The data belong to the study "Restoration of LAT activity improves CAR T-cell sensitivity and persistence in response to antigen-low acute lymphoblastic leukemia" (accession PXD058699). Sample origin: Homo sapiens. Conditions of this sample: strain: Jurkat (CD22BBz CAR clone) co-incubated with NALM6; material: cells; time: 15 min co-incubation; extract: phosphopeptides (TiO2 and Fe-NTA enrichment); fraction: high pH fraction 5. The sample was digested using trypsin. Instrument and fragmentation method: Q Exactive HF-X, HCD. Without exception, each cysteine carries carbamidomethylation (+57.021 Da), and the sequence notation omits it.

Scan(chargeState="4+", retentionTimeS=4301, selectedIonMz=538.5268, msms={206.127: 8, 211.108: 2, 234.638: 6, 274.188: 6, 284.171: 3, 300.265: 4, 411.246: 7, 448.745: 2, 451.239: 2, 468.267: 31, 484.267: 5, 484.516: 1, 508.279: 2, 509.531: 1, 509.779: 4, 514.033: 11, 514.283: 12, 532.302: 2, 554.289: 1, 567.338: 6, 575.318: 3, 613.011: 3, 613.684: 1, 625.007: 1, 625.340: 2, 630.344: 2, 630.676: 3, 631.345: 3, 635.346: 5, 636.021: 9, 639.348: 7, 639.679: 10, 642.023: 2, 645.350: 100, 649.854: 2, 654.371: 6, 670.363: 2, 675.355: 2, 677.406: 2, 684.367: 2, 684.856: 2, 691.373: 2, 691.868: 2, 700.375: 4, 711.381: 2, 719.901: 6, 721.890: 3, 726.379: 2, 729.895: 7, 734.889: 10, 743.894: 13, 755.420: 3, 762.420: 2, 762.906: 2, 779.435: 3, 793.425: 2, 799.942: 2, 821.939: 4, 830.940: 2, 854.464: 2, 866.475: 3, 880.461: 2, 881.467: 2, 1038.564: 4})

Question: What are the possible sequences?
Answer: FS[Phospho]LERPFRPSVTSVGHVR
Estimated confidence: very strong, 99%
Could also be: nothing close

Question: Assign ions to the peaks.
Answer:
468.27 y4
743.89 b13-H3PO4 2+
514.28 precursor-H3PO4 4+ isotope
514.03 precursor-H3PO4 4+
206.13 y3 2+
411.25 y3
567.34 y5
234.64 y4 2+
654.37 y6
274.19 y2
719.90 y13 2+
700.38 b12-H3PO4 2+
821.94 b15-H3PO4 2+
1038.56 y10
755.42 y7
613.01 y16 3+
284.17 y5 2+
575.32 y15 3+
451.24 y4-NH3
532.30 y14 3+
793.43 b14-H3PO4 2+
649.85 b11-H3PO4 2+
508.28 b8-H3PO4 2+
711.38 y13-NH3 2+